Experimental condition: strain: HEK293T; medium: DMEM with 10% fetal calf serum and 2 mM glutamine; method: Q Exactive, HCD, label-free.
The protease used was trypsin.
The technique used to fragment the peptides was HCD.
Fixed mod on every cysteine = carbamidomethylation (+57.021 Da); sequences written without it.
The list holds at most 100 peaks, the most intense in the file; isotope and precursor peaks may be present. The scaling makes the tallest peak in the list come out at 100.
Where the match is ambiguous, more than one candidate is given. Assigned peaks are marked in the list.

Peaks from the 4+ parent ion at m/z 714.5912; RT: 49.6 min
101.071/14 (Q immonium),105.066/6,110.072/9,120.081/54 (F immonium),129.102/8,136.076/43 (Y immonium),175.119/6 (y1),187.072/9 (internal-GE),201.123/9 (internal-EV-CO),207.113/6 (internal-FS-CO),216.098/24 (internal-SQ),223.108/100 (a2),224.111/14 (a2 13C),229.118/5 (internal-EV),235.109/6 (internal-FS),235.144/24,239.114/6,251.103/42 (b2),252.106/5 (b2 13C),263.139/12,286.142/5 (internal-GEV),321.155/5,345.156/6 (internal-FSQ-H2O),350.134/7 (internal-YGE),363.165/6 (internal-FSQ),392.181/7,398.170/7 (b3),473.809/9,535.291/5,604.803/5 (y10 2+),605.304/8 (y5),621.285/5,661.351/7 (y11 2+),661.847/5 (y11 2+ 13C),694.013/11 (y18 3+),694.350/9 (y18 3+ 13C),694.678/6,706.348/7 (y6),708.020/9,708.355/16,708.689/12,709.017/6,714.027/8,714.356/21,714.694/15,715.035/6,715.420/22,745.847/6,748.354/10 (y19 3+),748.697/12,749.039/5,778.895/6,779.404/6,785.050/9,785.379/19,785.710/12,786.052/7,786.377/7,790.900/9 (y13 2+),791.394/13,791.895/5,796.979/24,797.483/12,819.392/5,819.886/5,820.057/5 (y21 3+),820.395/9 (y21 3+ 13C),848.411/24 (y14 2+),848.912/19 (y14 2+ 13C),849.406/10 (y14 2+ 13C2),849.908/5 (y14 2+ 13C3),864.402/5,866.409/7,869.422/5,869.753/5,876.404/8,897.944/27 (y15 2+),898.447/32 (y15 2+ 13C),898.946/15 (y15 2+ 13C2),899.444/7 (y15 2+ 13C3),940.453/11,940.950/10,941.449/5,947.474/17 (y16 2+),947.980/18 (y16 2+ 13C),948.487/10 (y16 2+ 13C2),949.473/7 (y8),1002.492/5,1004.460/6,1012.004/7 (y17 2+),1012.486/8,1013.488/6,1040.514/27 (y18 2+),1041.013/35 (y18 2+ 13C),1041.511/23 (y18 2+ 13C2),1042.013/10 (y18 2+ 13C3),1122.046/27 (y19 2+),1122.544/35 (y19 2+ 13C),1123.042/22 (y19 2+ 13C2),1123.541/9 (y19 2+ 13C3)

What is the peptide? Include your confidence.
1. SYFSQYGEVVDCVIMKDKTTNQSR, very high

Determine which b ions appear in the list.
b2 and b3.